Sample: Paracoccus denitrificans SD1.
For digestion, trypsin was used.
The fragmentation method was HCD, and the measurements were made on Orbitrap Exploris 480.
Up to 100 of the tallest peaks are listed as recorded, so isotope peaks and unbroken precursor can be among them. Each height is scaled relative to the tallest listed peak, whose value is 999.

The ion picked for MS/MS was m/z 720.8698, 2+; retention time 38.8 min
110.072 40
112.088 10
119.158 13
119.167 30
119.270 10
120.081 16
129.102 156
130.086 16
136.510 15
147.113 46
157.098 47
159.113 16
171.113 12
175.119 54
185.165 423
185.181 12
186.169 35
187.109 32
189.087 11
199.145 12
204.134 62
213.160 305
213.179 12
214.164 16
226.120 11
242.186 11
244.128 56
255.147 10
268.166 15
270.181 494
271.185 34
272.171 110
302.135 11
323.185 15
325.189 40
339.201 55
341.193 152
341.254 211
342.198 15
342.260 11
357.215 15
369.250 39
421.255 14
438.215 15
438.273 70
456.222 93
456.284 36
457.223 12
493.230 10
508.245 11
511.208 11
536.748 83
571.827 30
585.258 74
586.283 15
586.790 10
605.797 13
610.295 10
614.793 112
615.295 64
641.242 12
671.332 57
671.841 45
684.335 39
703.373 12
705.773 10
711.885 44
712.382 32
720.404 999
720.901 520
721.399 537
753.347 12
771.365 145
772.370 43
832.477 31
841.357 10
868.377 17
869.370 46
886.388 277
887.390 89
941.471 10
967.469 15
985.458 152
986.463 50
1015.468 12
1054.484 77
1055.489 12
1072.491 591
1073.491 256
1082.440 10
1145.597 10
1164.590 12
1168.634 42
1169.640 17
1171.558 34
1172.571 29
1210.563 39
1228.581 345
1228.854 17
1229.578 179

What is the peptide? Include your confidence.
VLGVSVDSVEDHGK, 99%

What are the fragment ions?
y1+ 147.113, y2+ 204.134, y3+ 341.193, y4+ 456.222, y5+ 585.258, y6+ 684.335, y7+ 771.365, y8+ 886.388, y9+ 985.458, y9++ 493.230, y10+ 1072.491, y10++ 536.748, y11+ 1171.558, y11++ 586.283, y12+ 1228.581, y12++ 614.793, y13++ 671.332, b2+ 213.160, b3+ 270.181, b4+ 369.250, b5+ 456.284, y1-H2O+ 129.102, y1-NH3+ 130.086, y2-NH3+ 187.109, y3-H2O+ 323.185, y7-H2O+ 753.347, y8-H2O+ 868.377, y8-NH3+ 869.370, y10-H2O+ 1054.484, y12-H2O+ 1210.563, b5-H2O+ 438.273, b12-H2O++ 610.295, a2+ 185.165, a3+ 242.186, a4+ 341.254, internal GV 157.098, internal LG 171.113, internal GVS-H2O 226.120, internal GVS 244.128, internal SVD 302.135, internal LGVS 357.215, immonium H 110.072, a2+ isotope 186.169, b2+ isotope 214.164, b3+ isotope 271.185, y3+ isotope 342.198, a4+ isotope 342.260, y4+ isotope 457.223, y11++ isotope 586.790, y12++ isotope 615.295, y7+ isotope 772.370, y8+ isotope 887.390, y9+ isotope 986.463, y10-H2O+ isotope 1055.489, y10+ isotope 1073.491, y11+ isotope 1172.571, y12+ isotope 1229.578

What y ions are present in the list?
y1, y2, y3, y4, y5, y6, y7, y8, y9, y10, y11, y12 and y13.

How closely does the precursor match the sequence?
Expected m/z 720.8701; deviation -0.4 ppm.

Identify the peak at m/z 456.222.
It is y4+ at m/z 456.222: the last 4 residues (DHGK), charge 1+.

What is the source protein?
Thioredoxin peroxidase (Pden_2756, A1B5P6), residues 66 to 79.